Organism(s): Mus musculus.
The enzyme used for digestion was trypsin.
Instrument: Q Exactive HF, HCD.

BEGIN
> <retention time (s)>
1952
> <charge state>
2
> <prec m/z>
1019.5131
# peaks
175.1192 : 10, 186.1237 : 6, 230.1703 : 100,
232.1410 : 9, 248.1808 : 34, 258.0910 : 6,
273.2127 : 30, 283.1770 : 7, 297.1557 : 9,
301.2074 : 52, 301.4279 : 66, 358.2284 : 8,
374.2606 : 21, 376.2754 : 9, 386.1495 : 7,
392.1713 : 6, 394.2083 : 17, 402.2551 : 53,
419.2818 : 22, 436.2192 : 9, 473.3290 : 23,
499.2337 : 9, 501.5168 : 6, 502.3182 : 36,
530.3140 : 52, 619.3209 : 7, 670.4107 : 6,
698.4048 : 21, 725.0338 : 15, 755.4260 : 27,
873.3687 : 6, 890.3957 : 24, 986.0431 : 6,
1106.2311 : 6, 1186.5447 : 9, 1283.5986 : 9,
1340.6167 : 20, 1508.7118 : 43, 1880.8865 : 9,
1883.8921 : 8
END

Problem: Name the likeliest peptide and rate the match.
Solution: [TMT6plex]-ATQPAGPPAQPC[Carbamidomethyl]QLC[Carbamidomethyl]GR [confident, 99%]

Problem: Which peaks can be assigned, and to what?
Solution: 230.1703 -> cleaved tag, 402.2551 -> b2, 530.3140 -> b3, 301.2074 -> b1, 1508.7118 -> y14, 502.3182 -> a3, 273.2127 -> a1, 755.4260 -> b6, 890.3957 -> y7, 698.4048 -> b5, 374.2606 -> a2, 1340.6167 -> y12, 394.2083 -> internal-PPAQ, 175.1192 -> y1, 1283.5986 -> y11, 499.2337 -> internal-PC[Carbamidomethyl]QL, 297.1557 -> internal-QPA, 1186.5447 -> y10, 232.1410 -> y2, 386.1495 -> internal-QPC[Carbamidomethyl], 392.1713 -> y3, 670.4107 -> a5, 873.3687 -> y7-NH3, 258.0910 -> internal-PC[Carbamidomethyl]

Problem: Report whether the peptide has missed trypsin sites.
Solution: Missed sites: 0.

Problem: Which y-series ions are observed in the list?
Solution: y1, y2, y3, y7, y10, y11, y12 and y14.